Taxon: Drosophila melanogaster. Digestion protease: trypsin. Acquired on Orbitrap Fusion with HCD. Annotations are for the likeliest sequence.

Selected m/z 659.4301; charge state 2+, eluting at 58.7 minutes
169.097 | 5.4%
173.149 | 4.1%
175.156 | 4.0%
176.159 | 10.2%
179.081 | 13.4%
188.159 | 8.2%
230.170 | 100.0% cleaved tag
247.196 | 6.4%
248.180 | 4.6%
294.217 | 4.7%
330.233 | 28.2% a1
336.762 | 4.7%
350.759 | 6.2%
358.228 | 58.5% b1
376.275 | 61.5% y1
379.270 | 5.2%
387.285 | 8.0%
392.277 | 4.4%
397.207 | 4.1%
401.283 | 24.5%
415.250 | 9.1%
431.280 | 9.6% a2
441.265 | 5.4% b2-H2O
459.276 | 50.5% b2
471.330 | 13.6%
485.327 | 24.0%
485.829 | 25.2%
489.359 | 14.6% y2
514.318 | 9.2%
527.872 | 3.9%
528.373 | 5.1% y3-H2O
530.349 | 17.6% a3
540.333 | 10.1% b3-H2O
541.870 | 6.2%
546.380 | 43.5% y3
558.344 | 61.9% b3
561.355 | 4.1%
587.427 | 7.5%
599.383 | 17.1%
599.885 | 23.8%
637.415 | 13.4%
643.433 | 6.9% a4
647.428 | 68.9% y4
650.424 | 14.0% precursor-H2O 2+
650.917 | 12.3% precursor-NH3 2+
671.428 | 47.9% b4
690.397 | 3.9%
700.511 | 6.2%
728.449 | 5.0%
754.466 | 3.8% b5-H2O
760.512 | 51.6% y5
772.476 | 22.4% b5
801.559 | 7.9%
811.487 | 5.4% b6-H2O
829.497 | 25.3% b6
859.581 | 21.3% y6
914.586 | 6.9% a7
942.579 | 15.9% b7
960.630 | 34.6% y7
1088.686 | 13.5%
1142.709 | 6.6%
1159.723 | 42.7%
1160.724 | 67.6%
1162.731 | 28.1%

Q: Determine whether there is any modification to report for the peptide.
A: Yes. Modification entry: a TMT 6/10/11-plex tag on the N-terminus and a TMT 6/10/11-plex tag on K8.

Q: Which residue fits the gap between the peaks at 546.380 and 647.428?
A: The peaks are 101.048 apart, matching threonine (T) with residue mass 101.048.

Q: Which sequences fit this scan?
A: (tmt)-QTVITGIK(tmt)
Estimated confidence: near certain

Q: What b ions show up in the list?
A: b1, b2, b3, b4, b5, b6 and b7.

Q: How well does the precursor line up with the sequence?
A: Theoretical m/z 659.4289; mass error +1.8 ppm.

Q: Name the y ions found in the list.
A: y1, y2, y3, y4, y5, y6 and y7.